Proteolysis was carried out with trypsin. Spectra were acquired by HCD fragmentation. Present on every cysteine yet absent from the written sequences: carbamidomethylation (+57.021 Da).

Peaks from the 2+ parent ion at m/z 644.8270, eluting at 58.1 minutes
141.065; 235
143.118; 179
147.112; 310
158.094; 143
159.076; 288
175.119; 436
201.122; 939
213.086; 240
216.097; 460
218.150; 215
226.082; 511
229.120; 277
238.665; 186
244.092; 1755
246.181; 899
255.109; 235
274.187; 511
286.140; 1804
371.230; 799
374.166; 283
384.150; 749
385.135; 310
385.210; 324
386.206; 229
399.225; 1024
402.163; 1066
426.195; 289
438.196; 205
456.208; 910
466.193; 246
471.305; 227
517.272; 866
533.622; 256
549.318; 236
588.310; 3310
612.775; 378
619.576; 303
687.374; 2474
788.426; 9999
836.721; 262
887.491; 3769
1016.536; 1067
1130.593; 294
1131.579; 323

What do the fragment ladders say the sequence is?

Precursor m/z 644.8270 at 2+ works out to 1287.639 Da neutral mass.

Series: y; read from: C-terminus; start: water plus a proton (19.018):
y1 175.119: +156.101 = R
y2 274.187: +99.068 = V
y4 517.272: +243.085 = a gap that may be D + Q, or E + N, or G + W (this step gives no order)
y5 588.310: +71.038 = A
y6 687.374: +99.064 = V
y7 788.426: +101.052 = T
y8 887.491: +99.065 = V
y9 1016.536: +129.045 = E
MH+ exceeds the last y ion by 272.11, corresponding to residues left unassigned

b series (read from the N-terminus; start 1.007, a proton):
b2 159.076: +158.069 = a gap that may be A + S, or G + T (this step gives no order)
b4 402.163: +243.087 = a gap that may be D + Q, or E + N, or G + W (this step gives no order)

b 159.076 plus y 1016.536 differs from the neutral mass plus two protons by 114.04 = N

Putting the steps together: {158.069}NEVTVA{243.085}VR. This is not a full sequence.

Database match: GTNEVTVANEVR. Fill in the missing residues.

- GT: calculated 158.069, observed 158.069
- NE: calculated 243.086, observed 243.085
The peptide's calculated mass is 1287.642 Da.

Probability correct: 0.99
Ions assigned:
141.07,b2-18
158.09,y1-17
159.08,b2
175.12,y1
201.12,int VT
216.10,int TN
226.08,int NE-18
229.12,int EV
244.09,int NE
255.11,b3-18
274.19,y2
371.23,int VTVA
374.17,a4
384.15,b4-18
385.14,b4-17
386.21,y3-17
402.16,b4
517.27,y4
588.31,y5
687.37,y6
788.43,y7
887.49,y8
1016.54,y9